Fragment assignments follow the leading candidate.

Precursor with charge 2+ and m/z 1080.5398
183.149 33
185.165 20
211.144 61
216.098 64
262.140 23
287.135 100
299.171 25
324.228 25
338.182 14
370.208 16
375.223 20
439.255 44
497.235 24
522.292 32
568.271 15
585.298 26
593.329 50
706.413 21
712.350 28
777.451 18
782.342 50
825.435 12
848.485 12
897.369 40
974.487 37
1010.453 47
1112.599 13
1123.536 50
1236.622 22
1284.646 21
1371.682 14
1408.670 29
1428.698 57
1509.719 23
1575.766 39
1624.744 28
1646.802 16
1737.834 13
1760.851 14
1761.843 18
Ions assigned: 216.098: b2, 262.140: y2, 287.135: b3, 299.171: internal ALN, 370.208: internal ALNA, 375.223: y3, 497.235: b5-NH3, 522.292: y4, 568.271: b6-NH3, 585.298: b6, 593.329: y5, 706.413: y6, 777.451: y7, 848.485: y8, 1112.599: y10, 1284.646: y12, 1371.682: y13, 1428.698: y14, 1575.766: y15, 1646.802: y16, 1760.851: y17, 1761.843: y17 isotope
Peptide candidates:
- SQALNAFGSGDYTAAIAFLDK, firm, 99%
Elemental formula: C97H146N24O32 | Error: +5.3 ppm | Intensity explained: 53% | Cleavages seen: 16 of 20 | Protein match: DnaJ homolog subfamily C member 3 (DNAJC3, Q13217) | Residues: 159-179 | Species: Homo sapiens | Observed mass: 2159.065 Da

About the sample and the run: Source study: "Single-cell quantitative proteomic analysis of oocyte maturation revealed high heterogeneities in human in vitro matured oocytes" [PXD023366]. The origin of the sample is Homo sapiens. Experimental condition: material: oocyte (single cell); time: metaphase II; treatment: in vitro maturation. The enzyme used for digestion was trypsin. MS/MS on Q Exactive HF, fragmentation by HCD.